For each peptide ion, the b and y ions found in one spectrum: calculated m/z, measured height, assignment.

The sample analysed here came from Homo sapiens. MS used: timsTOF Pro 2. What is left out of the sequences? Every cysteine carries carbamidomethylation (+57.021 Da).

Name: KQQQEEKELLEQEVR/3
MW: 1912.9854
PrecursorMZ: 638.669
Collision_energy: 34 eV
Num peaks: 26
257.161 707 b2
274.187 423 y2
443.753 66 y7^2
513.278 583 b4
514.754 787 b8^2
531.289 80 y4
571.296 999 b9^2
572.322 416 y9^2
627.838 948 b10^2
636.843 416 y10^2
642.321 496 b5
660.331 532 y5
701.365 620 y11^2
756.389 365 b12^2
765.394 635 y12^2
771.363 335 b6
773.415 671 y6
820.910 605 b13^2
829.423 460 y13^2
886.499 598 y7
893.453 766 y14^2
899.458 452 b7
1015.542 335 y8
1141.585 335 b9
1143.637 387 y9
1272.679 160 y10

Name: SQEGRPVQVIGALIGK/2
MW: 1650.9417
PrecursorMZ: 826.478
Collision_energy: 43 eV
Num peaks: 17
204.134 525 y2
317.218 999 y3
430.302 698 y4
558.263 370 b5
558.361 319 y6
671.445 370 y7
754.384 517 b7
882.443 456 b8
898.572 456 y9
981.511 344 b9
1094.595 861 b10
1151.617 534 b11
1222.654 224 b12
1335.738 344 b13
1436.858 215 y14
1448.822 379 b14
1505.844 405 b15

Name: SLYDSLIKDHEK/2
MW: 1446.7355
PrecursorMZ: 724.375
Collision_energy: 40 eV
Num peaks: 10
528.241 999 y4
656.336 828 y5
769.420 367 y6
882.504 367 y7
969.536 585 y8
1035.536 319 b9
1084.563 165 y9
1172.595 278 b10
1247.627 248 y10
1301.637 343 b11

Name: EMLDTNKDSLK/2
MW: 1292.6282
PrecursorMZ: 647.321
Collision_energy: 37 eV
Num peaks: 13
261.090 537 b2
347.229 592 y3
374.174 537 b3
462.256 592 y4
590.351 83 y5
704.292 786 b6
704.394 435 y6
805.441 870 y7
920.468 999 y8
947.414 444 b8
1033.552 574 y9
1147.530 407 b10
1164.593 444 y10

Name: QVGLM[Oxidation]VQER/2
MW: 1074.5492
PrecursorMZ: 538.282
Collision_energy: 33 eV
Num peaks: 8
304.162 389 y2
432.220 350 y3
531.289 376 y4
678.324 999 y5
791.408 422 y6
848.429 428 y7
901.445 337 b8
947.498 214 y8